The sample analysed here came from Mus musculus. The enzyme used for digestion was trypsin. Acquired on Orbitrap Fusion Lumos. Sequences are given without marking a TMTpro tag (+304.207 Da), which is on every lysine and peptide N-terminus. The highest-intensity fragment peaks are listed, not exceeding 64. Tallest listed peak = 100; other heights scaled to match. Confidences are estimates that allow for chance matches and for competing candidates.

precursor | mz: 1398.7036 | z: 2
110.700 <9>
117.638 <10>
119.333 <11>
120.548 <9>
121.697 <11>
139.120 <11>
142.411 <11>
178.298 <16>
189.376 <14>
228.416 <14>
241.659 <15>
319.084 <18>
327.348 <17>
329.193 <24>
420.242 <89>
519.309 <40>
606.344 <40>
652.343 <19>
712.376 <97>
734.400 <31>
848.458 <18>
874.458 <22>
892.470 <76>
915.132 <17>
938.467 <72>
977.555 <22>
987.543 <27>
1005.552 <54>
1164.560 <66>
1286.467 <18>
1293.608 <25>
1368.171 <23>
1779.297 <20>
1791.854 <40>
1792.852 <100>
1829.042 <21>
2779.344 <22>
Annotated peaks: 329.193 [y3], 712.376 [y7], 938.467 [y9], 1164.560 [y11], 1293.608 [y12], 1791.854 [y18], 420.242 [b1], 519.309 [b2], 606.344 [b3], 734.400 [b4], 892.470 [b6], 1005.552 [b7], 874.458 [b6-H2O], 987.543 [b7-H2O], 977.555 [a7]
Interpretation: DVSQGTLPSSGAVEPEPEPQGTPGR
Posterior probability: 90%
Could also be: none close
Mods: only the fixed ones; Formula: C112[13C]7H191N31[15N]2O44; Mass error: +1.0 ppm; Cleavages seen: 11 of 24; Source protein: Protein ELYS (Ahctf1, Q8CJF7); Position in protein: 1803-1827; Species: Mus musculus; Residues the ladder does not order: G5-T6, P8-V13, P15-E16, P17-E18, P19-T22, P23-R25